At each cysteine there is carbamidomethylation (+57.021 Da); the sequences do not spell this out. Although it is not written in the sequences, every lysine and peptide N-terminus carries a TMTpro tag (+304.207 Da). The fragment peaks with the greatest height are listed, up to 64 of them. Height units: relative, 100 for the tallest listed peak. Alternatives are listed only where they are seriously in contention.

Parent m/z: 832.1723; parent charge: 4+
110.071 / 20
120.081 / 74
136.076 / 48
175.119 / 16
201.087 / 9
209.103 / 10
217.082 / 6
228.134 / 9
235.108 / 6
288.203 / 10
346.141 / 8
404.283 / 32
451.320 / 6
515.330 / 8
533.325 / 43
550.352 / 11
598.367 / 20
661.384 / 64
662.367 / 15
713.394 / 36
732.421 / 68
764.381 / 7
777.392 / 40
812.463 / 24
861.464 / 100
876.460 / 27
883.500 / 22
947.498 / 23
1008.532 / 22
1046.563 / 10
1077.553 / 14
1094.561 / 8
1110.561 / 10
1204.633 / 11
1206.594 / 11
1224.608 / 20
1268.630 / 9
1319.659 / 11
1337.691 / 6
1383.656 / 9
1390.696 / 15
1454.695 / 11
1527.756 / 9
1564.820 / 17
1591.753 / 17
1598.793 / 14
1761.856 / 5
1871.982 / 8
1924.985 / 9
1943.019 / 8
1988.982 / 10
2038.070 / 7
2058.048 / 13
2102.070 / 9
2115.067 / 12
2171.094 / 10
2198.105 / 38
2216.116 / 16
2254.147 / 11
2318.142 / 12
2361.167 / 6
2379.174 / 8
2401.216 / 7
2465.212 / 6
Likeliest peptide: VEQAEFSELNLVAHADGTYAVDM[Oxidation]QVLR
Certainty: secure
Modifications: oxidation on M23; Error: -0.6 ppm; Matched intensity: 96%; Cleavages seen: 22 of 26; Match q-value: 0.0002; Protein match: Synapsin-2 (Syn2, Q63537); Neutral mass: 3324.660 Da; Order not shown by the fragments: S7-E8, N10-L11, V12-A13, Q24-V25
Assigned peaks: immonium H at 110.07, immonium F at 120.08, immonium Y at 136.08, y_1 at 175.12, int(AE) at 201.09, int(AH) at 209.10, int(SE) at 217.08, int(LN) at 228.13, int(FS) at 235.11, y_2 at 288.20, b_1 at 404.28, y_4 at 515.33, b_2 at 533.33, y_5-CH4SO at 598.37, b_3 at 661.38, y_5 at 662.37, y_6-CH4SO at 713.39, b_4 at 732.42, y_6 at 777.39, y_7-CH4SO at 812.46, b_5 at 861.46, y_7 at 876.46, y_8-CH4SO at 883.50, y_8 at 947.50, b_6 at 1008.53, y_9-CH4SO at 1046.56, b_7-H2O at 1077.55, y_9 at 1110.56, y_11-CH4SO at 1204.63, b_8-H2O at 1206.59, b_8 at 1224.61, y_11 at 1268.63, y_12-CH4SO at 1319.66, b_9 at 1337.69, y_12 at 1383.66, y_13-CH4SO at 1390.70, y_13 at 1454.70, y_14-CH4SO at 1527.76, b_11 at 1564.82, y_14 at 1591.75, y_15-CH4SO at 1598.79, y_16 at 1761.86, b_14 at 1871.98, y_18-CH4SO at 1924.99, b_15 at 1943.02, y_18 at 1988.98, y_19-CH4SO at 2038.07, b_16 at 2058.05, y_19 at 2102.07, b_17 at 2115.07, b_18-H2O at 2198.11, b_18 at 2216.12, y_21-CH4SO at 2254.15, y_21 at 2318.14, b_19-H2O at 2361.17, b_19 at 2379.17, y_22-CH4SO at 2401.22, y_22 at 2465.21

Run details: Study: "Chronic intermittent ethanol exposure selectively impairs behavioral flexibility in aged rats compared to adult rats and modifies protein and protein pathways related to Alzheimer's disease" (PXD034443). This sample is of Rattus norvegicus origin. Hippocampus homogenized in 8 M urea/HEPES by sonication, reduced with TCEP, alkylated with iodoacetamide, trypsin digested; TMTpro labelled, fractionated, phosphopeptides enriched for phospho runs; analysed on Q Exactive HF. Sample conditions: material: hippocampus; time: aged (70 weeks old at start); tmt mix: ethanol gavage and water gavage rats; fraction: 16. Protein digestion was performed with trypsin. What were the spectra measured on? Q Exactive HF.